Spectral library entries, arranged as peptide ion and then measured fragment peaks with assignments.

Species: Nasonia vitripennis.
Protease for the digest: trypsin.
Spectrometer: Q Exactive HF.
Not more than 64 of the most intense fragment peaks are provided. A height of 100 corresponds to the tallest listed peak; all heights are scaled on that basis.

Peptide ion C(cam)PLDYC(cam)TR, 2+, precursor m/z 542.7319
84.045  8
84.081  15
86.097  100 "imm(L/I)"
87.055  4
88.040  9 "imm(D)"
101.071  9
102.055  9
104.053  16
110.071  22
120.081  12
129.102  35
130.086  10
133.043  37 "a1"
133.061  8
136.076  44 "imm(Y)"
139.086  4
147.113  15
167.081  13
175.119  33 "y1"
183.149  19 "internal PL-CO"
187.107  77
199.181  12
201.122  12 "internal LD-CO"
207.112  11
211.143  5 "internal PL"
213.068  20
215.102  14
227.176  5
229.118  13 "internal LD"
230.095  12 "a2"
235.108  18
240.079  8 "b2-H2O"
241.061  21
258.090  9 "b2"
261.089  4
288.202  10
304.161  4
306.145  9
369.221  9
371.175  29 "b3"
403.228  14
436.196  24 "y3"
462.715  35 "y7^2+"
469.171  4
486.206  7 "b4"
526.253  4
533.722  41 "prec-H2O^2+"
566.292  22
582.790  5
591.292  4
592.277  9
599.259  60 "y4"
629.394  5
678.321  18
695.334  12
705.354  4
714.284  93 "y5"
826.371  12
827.371  60 "y6"
837.350  5
848.427  9
858.454  10
924.429  20 "y7"
973.502  14
Assignment confidence: near certain, 99%

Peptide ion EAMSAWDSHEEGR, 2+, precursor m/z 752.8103
104.053  28 "imm(M)"
110.071  42 "imm(H)"
129.102  39
147.113  12
159.091  12 "imm(W)"
173.092  28 "a2"
175.119  24 "y1"
183.076  18 "b2-H2O"
185.165  10
201.068  9 "internal MS-H2O"
201.087  64 "b2"
219.079  9 "internal MS"
225.098  12 "internal SH"
232.140  29 "y2"
239.113  14
249.097  11
267.108  45
272.103  13
314.115  23 "b3-H2O"
326.145  9
332.129  23 "b3"
338.181  25
341.145  19
361.185  23 "y3"
383.136  23
401.147  21 "b4-H2O"
454.174  17
472.178  11
479.737  21
490.227  23 "y4"
508.213  19 "y8^2+"
543.185  18
543.731  15 "y9^2+"
587.247  38 "y10^2+"
618.797  17
627.281  22 "y5"
651.323  13
652.769  37 "y11^2+"
658.866  18
667.783  16
671.334  28
672.354  11
673.388  15
689.332  26
714.315  76 "y6"
720.846  38
735.352  9
743.805  49 "prec-H2O^2+"
790.377  26
829.343  86 "y7"
831.386  10
861.416  10
958.467  40
962.503  49
1015.421  100 "y8"
1086.460  48 "y9"
1089.560  12
1091.548  13
1102.528  10
1173.486  69 "y10"
1174.520  40
1175.552  15
1238.588  18
1304.551  18
Assignment confidence: near certain, 99%

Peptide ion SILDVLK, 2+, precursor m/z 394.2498
60.045  2 "a1"
70.066  2
72.081  11 "imm(V)"
84.081  6 "imm(K-NH3)"
86.097  63 "imm(L/I)"
87.056  2
120.081  24
128.107  4
129.102  10 "y1-H2O"
130.086  5 "y1-NH3"
136.076  7
147.112  15 "y1"
149.024  2
157.133  2
173.128  100 "a2"
175.119  4
178.086  1
185.128  1
185.166  1
199.180  2
201.123  18 "b2"
215.796  2
218.149  11
229.117  2 "internal LD"
233.164  14
242.187  2 "y2-H2O"
260.195  12 "y2"
261.160  2
283.143  5
302.510  2
311.138  7
328.186  17 "internal LDV"
359.264  6 "y3"
365.218  6
441.273  1 "internal ILDV"
458.204  2
474.290  6 "y4"
489.303  1
504.737  2
528.282  11
534.753  2
535.244  1
587.375  29 "y5"
675.349  4
Assignment confidence: near certain, 98%